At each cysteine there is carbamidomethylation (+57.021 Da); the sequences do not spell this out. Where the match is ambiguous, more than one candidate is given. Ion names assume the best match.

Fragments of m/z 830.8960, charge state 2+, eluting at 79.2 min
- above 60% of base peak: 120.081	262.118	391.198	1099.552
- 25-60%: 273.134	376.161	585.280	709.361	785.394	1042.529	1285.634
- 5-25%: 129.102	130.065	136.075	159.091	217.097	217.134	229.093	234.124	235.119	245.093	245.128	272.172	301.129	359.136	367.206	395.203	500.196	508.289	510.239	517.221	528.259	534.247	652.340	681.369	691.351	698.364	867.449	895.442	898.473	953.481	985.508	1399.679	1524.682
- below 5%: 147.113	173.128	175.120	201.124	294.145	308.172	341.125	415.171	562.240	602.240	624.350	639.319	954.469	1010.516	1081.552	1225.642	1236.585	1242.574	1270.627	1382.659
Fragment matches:
1099.55 y12
120.08 immonium F
262.12 b2
391.20 y4
376.16 b3
785.39 y8
585.28 y6
1285.63 y13
1042.53 y11
273.13 int(NW-CO)
159.09 immonium W
245.13 int(PF)
698.36 y7
1399.68 y14
245.09 b2-NH3
301.13 int(NW)
898.47 y9
534.25 a4
229.09 int(NN)
985.51 y10
359.14 b3-NH3
395.20 int(SLGH)
217.13 int(PF-CO)
234.12 a2
528.26 y5
235.12 int(HP)
201.12 int(SL)
602.24 b5-NH3
173.13 int(SL-CO)
294.15 y3
415.17 int(NNW)
308.17 int(LGH)
562.24 b4
1081.55 y12-H2O
1382.66 y14-NH3
Candidate: FNNWGGSLSLGHPFGA
Match probability: 99%
Modifications: none
Chemical formula: C77H105N21O21
Error: -1.2 ppm
Explained intensity: 76%
Bond coverage: 12 of 15
From protein: Trifunctional enzyme subunit beta, mitochondrial (HADHB, P55084)
Measured neutral mass: 1659.777 Da
Order taken from the database: F1-N2, F14-A16

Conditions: Species: Homo sapiens. Fragment ions were generated by HCD.